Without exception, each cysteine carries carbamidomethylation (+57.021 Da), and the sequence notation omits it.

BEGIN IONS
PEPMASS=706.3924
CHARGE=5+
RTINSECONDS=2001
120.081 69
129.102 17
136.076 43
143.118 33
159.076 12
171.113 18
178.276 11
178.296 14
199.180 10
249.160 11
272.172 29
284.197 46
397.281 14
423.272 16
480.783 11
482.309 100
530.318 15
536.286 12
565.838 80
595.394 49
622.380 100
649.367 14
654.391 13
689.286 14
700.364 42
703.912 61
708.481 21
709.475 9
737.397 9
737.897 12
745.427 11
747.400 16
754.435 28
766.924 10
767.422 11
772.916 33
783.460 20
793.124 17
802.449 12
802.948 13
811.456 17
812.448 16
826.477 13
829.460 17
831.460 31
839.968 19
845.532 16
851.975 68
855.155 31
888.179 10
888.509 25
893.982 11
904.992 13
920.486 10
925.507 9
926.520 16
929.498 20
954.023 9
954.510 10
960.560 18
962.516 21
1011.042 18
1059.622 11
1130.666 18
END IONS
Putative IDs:
1. GIIIEKEPSKVFFVDFGNTYIAVDHLLPIPR (secure, 99%)
Share of listed intensity explained: 68%
Source protein: Tudor domain-containing protein 6 (Tdrd6, P61407)
Position in protein: 1057-1087
Protein's organism: Mus musculus
Observed mass: 3526.926 Da
Order taken from the database: G1-I2, E5-E7, P8-D15, P28-I29, P30-R31
Interpreted peaks:
120.081  imm. F
136.076  imm. Y
143.118  a2
171.113  b2
272.172  y2
284.197  b3
397.281  b4
423.272  y7++
480.783  y8++
482.309  y4
530.318  y9++
565.838  y10++
595.394  y5
622.380  y11++
703.912  y12++
708.481  y6
745.427  y13-H2O++
754.435  y13++
783.460  b7
802.449  y14-H2O++
802.948  y14-NH3++
811.456  y14++
831.460  y15-NH3++
839.968  y15++
845.532  y7
851.975  b15++
904.992  y16-NH3++
925.507  b16++
954.023  b17++
960.560  y8
1011.042  b18++
1059.622  y9
1130.666  y10

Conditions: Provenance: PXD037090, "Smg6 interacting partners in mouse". The material is from Mus musculus. The peptides come from proteins digested with trypsin. Fragment spectra were generated by HCD and measured on LTQ Orbitrap Elite.